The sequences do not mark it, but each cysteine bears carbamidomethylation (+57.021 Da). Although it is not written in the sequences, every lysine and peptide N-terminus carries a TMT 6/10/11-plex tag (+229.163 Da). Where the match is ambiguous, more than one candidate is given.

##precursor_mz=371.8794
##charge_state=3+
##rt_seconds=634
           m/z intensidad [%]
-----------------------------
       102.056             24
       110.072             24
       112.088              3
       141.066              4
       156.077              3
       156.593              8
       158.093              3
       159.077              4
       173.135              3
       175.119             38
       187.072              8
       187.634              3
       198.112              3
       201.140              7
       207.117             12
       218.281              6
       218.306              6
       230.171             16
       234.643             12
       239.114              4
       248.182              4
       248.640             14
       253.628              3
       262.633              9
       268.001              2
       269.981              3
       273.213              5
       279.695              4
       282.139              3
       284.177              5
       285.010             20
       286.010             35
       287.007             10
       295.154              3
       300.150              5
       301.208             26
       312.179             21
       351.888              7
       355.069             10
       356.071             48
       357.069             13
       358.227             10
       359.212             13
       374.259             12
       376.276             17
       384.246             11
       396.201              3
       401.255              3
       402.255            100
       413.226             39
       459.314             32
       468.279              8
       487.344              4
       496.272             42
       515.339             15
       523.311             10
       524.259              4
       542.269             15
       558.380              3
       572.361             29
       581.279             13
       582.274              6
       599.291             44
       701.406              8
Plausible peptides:
1. ATLGETHR, firm, 99%
Modifications: only the fixed ones; Formula: C44[13C]4H81N14[15N]O15; Cleavages seen: 7 of 7; Protein: Glucosylceramidase (Gba1, B2RYC9); Protein positions: 340-347; Organism: Rattus norvegicus; Precursor neutral mass: 1112.616 Da
Peak labels: b2 402.255, y5 599.291, y3 413.226, y1 175.119, b4 572.361, b1 301.208, imm E 102.056, imm H 110.072, y2 312.179, intact tag 230.171, b3 515.339, y4 542.269, y5-18 581.279, a2 374.259, y3(2+) 207.117, b2-18 384.246, y4-18(2+) 262.633, b5 701.406, internal-GE 187.072, y2(2+) 156.593, y5(2+) 300.150, a1 273.213, y4-18 524.259, internal-TH 239.114, a3 487.344, internal-GE-28 159.077, imm R-17 112.088, y2-17 295.154, y3-17 396.201, y1-17 158.093, y3-18(2+) 198.112

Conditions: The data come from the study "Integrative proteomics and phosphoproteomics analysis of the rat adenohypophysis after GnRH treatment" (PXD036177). The sample is from Rattus norvegicus. Peptides were produced with trypsin as the protease. Spectra were recorded on Q Exactive HF using HCD fragmentation.